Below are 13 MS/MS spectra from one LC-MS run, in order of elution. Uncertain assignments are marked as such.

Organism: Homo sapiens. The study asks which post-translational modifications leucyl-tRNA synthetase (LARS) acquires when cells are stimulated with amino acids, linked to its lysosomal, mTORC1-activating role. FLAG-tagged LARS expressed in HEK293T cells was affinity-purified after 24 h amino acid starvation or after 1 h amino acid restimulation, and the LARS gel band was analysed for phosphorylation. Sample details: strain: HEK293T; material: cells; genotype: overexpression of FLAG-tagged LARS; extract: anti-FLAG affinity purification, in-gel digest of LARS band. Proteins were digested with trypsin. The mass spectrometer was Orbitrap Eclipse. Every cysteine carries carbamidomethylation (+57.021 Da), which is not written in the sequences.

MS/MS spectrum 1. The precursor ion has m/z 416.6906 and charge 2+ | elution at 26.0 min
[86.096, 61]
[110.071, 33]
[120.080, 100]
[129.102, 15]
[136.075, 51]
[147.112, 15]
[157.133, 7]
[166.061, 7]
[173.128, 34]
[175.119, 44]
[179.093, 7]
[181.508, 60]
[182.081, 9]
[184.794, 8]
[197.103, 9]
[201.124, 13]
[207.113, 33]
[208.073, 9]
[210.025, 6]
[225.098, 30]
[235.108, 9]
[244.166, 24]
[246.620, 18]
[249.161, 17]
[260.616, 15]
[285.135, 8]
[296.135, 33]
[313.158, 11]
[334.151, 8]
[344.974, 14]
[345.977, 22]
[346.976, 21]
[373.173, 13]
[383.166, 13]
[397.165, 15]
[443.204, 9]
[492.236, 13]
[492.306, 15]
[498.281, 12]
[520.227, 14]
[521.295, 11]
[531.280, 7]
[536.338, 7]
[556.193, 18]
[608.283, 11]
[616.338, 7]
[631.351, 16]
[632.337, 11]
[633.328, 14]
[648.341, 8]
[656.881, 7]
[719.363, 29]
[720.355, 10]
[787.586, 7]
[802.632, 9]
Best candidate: SHSAHFF - 55%
Interpreted peaks: 313.158 (y2) | 608.283 (y5) | 373.173 (y6²⁺) | 225.098 (b2) | 383.166 (b4) | 520.227 (b5) | 260.616 (b5²⁺) | 334.151 (b6²⁺) | 197.103 (a2) | 296.135 (internal HSA) | 443.204 (internal SAHF) | 110.071 (immonium H) | 120.080 (immonium F)

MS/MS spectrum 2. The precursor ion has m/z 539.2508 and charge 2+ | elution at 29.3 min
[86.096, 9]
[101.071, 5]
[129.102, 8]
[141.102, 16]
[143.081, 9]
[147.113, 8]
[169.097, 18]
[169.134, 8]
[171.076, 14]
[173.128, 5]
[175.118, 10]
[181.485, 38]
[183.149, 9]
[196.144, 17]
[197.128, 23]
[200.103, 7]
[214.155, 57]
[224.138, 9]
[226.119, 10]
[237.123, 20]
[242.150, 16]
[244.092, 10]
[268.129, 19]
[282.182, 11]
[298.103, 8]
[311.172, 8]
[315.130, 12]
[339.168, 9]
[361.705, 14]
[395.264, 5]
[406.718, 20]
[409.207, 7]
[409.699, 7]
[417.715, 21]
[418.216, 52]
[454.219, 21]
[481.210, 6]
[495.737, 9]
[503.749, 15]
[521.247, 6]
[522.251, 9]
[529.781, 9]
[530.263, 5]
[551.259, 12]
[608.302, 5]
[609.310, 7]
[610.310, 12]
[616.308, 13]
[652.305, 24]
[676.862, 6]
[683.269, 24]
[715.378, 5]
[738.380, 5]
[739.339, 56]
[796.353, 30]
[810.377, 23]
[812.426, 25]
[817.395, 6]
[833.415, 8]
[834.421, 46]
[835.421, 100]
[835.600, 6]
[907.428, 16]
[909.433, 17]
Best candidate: [+26.0157]-SGPASTFNDR - 70%
Interpreted peaks: 175.118 (y1) | 551.259 (y4) | 652.305 (y5) | 739.339 (y6) | 810.377 (y7) | 907.428 (y8) | 454.219 (y8²⁺) | 171.076 (b2) | 268.129 (b3) | 339.168 (b4) | 143.081 (a2) | 311.172 (a4) | 226.119 (internal GPA)

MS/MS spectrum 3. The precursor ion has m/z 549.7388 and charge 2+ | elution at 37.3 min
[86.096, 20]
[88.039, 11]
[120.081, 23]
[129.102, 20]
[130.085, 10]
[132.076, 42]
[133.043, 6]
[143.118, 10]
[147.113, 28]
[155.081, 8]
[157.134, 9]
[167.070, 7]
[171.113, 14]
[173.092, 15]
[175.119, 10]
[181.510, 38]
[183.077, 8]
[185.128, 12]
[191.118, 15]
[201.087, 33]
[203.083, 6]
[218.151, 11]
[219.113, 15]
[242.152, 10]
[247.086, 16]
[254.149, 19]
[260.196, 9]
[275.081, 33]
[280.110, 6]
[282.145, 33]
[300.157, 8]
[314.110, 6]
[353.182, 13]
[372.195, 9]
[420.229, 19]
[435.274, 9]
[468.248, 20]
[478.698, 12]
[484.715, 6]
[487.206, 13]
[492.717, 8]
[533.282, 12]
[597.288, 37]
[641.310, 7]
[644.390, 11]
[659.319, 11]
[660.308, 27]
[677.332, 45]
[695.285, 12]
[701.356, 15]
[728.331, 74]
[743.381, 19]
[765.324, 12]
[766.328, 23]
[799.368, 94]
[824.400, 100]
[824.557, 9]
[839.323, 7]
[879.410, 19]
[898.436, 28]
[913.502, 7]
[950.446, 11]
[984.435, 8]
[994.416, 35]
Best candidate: NCFQECLK - 99%
Modifications: only the fixed ones
Error: -0.3 ppm
Taxon: Homo sapiens
Cleavage: one end was not made by the enzyme
Interpreted peaks: 147.113 (y1) | 260.196 (y2) | 420.229 (y3) | 677.332 (y5) | 824.400 (y6) | 984.435 (y7) | 492.717 (y7²⁺) | 275.081 (b2) | 129.102 (y1-H2O) | 130.085 (y1-NH3) | 659.319 (y5-H2O) | 660.308 (y5-NH3) | 247.086 (a2) | 86.096 (immonium L/I) | 120.081 (immonium F) | 133.043 (immonium C(cam))

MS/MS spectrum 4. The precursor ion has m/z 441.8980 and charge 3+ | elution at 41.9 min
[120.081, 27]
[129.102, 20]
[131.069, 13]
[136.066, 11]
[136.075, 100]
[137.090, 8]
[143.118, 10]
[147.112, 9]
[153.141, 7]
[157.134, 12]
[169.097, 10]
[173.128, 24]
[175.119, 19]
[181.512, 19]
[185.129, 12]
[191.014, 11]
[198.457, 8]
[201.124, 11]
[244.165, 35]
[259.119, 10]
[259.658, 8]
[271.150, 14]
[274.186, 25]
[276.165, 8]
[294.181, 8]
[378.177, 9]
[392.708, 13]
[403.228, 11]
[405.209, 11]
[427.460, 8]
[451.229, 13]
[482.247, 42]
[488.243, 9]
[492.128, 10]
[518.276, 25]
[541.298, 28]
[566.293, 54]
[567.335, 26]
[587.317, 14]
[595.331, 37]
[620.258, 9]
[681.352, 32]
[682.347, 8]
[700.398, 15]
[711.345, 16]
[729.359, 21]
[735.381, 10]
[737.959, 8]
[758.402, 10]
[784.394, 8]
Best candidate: NRPNLYYEVR - 99%
Modifications: none
Error: -0.7 ppm
Taxon: Homo sapiens
Cleavage: one end was not made by the enzyme
Interpreted peaks: 175.119 (y1) | 274.186 (y2) | 403.228 (y3) | 566.293 (y4) | 729.359 (y5) | 271.150 (b2) | 482.247 (b4) | 595.331 (b5) | 758.402 (b6) | 711.345 (y5-H2O) | 518.276 (y8-H2O²⁺) | 567.335 (a5) | 136.075 (immonium Y)

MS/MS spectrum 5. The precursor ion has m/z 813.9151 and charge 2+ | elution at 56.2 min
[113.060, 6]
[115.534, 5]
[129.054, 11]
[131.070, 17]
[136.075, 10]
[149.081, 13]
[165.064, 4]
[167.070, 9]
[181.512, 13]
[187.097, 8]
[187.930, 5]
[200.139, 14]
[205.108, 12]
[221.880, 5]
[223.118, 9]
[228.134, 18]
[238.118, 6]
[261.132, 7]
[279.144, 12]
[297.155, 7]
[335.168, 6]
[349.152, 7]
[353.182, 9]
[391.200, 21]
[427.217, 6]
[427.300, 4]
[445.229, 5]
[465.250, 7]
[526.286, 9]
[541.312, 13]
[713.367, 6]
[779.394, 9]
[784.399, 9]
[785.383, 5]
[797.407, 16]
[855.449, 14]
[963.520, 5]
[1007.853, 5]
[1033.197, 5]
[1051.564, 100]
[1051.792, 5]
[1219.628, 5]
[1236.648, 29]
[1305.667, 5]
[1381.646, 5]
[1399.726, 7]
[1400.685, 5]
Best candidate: NLYGQPVAAGDTPAPR - 90%
Modifications: none
Error: -0.3 ppm
Taxon: Homo sapiens
Cleavage: one end was not made by the enzyme
Interpreted peaks: 541.312 (y5) | 713.367 (y7) | 784.399 (y8) | 855.449 (y9) | 1051.564 (y11) | 526.286 (y11²⁺) | 1236.648 (y13) | 1399.726 (y14) | 228.134 (b2) | 391.200 (b3) | 1219.628 (y13-NH3) | 200.139 (a2) | 349.152 (internal YGQ) | 136.075 (immonium Y)

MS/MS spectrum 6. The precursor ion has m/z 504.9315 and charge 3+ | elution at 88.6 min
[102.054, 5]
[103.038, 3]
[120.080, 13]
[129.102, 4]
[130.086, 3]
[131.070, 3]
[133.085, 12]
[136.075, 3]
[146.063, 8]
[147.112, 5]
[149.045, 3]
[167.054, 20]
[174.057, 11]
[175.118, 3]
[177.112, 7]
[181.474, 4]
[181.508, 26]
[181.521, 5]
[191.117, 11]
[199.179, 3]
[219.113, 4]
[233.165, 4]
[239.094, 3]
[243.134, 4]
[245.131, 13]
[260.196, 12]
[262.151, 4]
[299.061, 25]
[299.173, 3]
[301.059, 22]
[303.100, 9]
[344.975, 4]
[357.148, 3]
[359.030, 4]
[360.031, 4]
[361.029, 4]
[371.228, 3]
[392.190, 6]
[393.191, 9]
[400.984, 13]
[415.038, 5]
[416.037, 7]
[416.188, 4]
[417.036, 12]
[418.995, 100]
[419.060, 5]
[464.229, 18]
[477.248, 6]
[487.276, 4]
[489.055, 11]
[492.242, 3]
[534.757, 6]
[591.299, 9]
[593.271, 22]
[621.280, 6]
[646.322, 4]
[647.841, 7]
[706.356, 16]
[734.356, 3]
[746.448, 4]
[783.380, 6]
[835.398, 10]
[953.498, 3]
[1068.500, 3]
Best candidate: AFLLDGLHEDLNR - 90%
Modifications: none
Error: -0.4 ppm
Cleavage: one end was not made by the enzyme
Interpreted peaks: 175.118 (y1) | 646.322 (y5) | 783.380 (y6) | 392.190 (y6²⁺) | 953.498 (y8) | 477.248 (y8²⁺) | 1068.500 (y9) | 534.757 (y9²⁺) | 591.299 (y10²⁺) | 647.841 (y11²⁺) | 219.113 (b2) | 191.117 (a2) | 102.054 (immonium E) | 120.080 (immonium F)

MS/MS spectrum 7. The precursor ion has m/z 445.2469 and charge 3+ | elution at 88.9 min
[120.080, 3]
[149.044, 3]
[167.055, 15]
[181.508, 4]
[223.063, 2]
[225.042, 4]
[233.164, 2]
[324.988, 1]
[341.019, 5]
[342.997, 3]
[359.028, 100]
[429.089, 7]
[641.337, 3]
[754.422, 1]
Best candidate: FIATFITDHIR - 60%
Interpreted peaks: 641.337 (y5) | 754.422 (y6) | 233.164 (a2) | 120.080 (immonium F)

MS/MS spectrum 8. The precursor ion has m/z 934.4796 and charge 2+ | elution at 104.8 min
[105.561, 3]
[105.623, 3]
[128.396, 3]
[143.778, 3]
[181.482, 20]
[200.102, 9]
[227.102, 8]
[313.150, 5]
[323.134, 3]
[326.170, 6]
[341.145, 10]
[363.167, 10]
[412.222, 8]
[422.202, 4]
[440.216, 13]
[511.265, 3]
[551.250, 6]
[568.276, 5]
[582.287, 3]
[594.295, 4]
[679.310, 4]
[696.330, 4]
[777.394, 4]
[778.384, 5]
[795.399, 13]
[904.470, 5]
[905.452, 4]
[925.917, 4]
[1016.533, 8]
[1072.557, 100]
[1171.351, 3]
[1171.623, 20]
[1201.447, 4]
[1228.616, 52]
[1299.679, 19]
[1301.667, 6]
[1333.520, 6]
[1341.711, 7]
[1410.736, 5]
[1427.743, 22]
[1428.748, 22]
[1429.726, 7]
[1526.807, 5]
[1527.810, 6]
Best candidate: not identified

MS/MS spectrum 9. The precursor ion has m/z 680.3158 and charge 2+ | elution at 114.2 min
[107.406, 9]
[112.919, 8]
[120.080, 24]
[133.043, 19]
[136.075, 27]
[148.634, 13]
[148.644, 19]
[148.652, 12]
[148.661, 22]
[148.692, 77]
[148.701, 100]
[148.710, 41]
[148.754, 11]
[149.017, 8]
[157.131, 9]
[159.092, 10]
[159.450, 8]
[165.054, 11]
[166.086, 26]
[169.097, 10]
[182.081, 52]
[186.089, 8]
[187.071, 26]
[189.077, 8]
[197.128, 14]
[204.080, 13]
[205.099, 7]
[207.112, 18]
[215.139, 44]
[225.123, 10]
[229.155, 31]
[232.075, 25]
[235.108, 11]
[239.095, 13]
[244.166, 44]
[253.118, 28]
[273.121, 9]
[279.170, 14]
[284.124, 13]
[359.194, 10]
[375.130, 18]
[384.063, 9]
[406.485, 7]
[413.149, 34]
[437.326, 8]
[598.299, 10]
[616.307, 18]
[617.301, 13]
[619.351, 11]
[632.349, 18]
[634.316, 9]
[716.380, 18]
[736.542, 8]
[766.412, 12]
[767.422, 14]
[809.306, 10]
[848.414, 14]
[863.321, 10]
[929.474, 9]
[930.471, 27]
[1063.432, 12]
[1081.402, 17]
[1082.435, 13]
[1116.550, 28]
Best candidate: SFANTLVDVCAY - 99%
Modifications: only the fixed ones
Error: -0.4 ppm
Taxon: Homo sapiens
Cleavage: one end was not made by the enzyme
Interpreted peaks: 182.081 (y1) | 253.118 (y2) | 413.149 (y3) | 235.108 (b2) | 634.316 (b6) | 848.414 (b8) | 616.307 (b6-H2O) | 929.474 (b9-H2O) | 207.112 (a2) | 375.130 (internal DVC) | 120.080 (immonium F) | 133.043 (immonium C(cam)) | 136.075 (immonium Y)

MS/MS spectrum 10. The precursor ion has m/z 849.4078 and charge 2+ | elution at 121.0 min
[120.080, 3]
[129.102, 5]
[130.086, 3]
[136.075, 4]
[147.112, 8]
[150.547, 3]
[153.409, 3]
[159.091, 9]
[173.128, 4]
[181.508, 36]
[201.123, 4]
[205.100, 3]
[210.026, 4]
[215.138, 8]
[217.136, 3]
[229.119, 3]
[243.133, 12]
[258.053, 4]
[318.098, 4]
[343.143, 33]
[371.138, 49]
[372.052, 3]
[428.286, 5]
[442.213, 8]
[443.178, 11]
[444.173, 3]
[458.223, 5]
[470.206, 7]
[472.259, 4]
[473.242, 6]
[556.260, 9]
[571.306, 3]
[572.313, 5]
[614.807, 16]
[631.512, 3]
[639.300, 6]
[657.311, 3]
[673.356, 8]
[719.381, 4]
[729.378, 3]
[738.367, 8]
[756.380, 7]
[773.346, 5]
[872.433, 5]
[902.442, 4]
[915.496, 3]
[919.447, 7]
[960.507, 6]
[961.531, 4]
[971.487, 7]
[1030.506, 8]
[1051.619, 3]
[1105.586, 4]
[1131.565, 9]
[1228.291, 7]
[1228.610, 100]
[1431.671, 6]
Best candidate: CN[-17.0265]LVPTDEITVYYK - 75%
Interpreted peaks: 147.112 (y1) | 473.242 (y3) | 572.313 (y4) | 673.356 (y5) | 915.496 (y7) | 1030.506 (y8) | 1131.565 (y9) | 1228.610 (y10) | 614.807 (y10²⁺) | 258.053 (b2) | 371.138 (b3) | 470.206 (b4) | 129.102 (y1-H2O) | 130.086 (y1-NH3) | 343.143 (a3) | 442.213 (a4) | 173.128 (internal TV-CO) | 201.123 (internal TV) | 215.138 (internal IT) | 243.133 (internal EI) | 443.178 (internal PTDE) | 556.260 (internal PTDEI) | 657.311 (internal PTDEIT) | 136.075 (immonium Y)

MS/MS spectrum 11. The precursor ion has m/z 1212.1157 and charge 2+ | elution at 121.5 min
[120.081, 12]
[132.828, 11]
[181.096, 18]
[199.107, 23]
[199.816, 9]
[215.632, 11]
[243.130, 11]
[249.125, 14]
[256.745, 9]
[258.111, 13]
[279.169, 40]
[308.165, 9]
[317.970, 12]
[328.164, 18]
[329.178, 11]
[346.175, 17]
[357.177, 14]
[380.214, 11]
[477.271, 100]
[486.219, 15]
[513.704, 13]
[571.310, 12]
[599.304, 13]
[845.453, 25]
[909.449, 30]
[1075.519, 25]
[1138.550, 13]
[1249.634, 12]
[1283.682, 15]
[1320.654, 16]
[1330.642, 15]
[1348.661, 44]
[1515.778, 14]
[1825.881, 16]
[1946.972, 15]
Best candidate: LEAEGVPEVSEKYEISSVPTFL - 90%
Modifications: none
Error: +0.5 ppm
Taxon: Homo sapiens
Cleavage: one end was not made by the enzyme
Interpreted peaks: 279.169 (y2) | 380.214 (y3) | 477.271 (y4) | 1283.682 (y11) | 243.130 (b2) | 599.304 (b6) | 1946.972 (b18) | 571.310 (a6) | 328.164 (internal PTF-H2O) | 346.175 (internal PTF) | 357.177 (internal AEGV) | 120.081 (immonium F)

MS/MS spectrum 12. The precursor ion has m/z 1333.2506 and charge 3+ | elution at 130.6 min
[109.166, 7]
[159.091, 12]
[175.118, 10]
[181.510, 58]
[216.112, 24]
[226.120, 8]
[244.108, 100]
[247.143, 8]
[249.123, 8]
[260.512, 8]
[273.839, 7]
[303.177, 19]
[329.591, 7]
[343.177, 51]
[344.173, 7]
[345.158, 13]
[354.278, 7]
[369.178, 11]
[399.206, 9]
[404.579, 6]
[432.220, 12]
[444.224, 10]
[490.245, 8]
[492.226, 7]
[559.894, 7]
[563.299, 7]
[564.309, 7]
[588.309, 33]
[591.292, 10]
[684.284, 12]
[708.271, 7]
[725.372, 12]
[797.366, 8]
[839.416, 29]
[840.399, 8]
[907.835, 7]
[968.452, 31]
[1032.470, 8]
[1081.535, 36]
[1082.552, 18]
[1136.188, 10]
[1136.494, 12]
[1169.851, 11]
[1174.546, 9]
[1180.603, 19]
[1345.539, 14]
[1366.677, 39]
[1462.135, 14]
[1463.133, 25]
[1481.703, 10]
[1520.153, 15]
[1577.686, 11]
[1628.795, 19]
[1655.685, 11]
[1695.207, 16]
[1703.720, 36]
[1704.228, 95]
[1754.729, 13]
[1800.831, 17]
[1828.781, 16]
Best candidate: GWVFTPGVDDAESECGLDNFGDFDWVIENHGVEQR as its M+1 isotope - 45%; alternatively GWVFTPGVDDAESECGLDN[+0.9840]FGDFDWVIENHGVEQR - 30%
A deamidated peptide is hard to tell from a heavier isotope of the unmodified one.
Interpreted peaks under the best match: 175.118 (y1) | 303.177 (y2) | 432.220 (y3) | 588.309 (y5) | 725.372 (y6) | 839.416 (y7) | 968.452 (y8) | 1081.535 (y9) | 1180.603 (y10) | 1366.677 (y11) | 1481.703 (y12) | 1628.795 (y13) | 1800.831 (y15) | 1462.135 (y25²⁺) | 1703.720 (y30²⁺) | 244.108 (b2) | 343.177 (b3) | 490.245 (b4) | 591.292 (b5) | 1695.207 (y30-NH3²⁺) | 216.112 (a2) | 563.299 (a5) | 247.143 (internal VF) | 249.123 (internal FT) | 369.178 (internal PGVD) | 159.091 (immonium W) | 1704.228 (y30²⁺+i)

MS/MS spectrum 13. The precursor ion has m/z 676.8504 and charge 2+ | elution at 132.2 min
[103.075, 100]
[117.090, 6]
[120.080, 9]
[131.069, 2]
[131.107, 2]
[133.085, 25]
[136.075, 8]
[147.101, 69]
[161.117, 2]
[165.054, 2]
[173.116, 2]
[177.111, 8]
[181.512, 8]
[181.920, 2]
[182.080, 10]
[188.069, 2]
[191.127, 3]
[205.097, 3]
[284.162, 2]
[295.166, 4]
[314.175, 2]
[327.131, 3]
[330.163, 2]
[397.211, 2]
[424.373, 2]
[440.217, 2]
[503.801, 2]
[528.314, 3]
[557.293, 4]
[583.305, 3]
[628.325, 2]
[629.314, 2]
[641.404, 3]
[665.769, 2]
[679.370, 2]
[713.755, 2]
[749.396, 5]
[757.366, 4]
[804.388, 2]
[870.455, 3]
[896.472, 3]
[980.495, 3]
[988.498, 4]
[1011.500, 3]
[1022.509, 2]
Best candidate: GASELVAELSTLY - 90%
Modifications: none
Error: -0.6 ppm
Taxon: Homo sapiens
Cleavage: one end was not made by the enzyme
Interpreted peaks: 182.080 (y1) | 295.166 (y2) | 557.293 (b6) | 628.325 (b7) | 757.366 (b8) | 870.455 (b9) | 327.131 (b4-H2O) | 440.217 (b5-H2O) | 136.075 (immonium Y)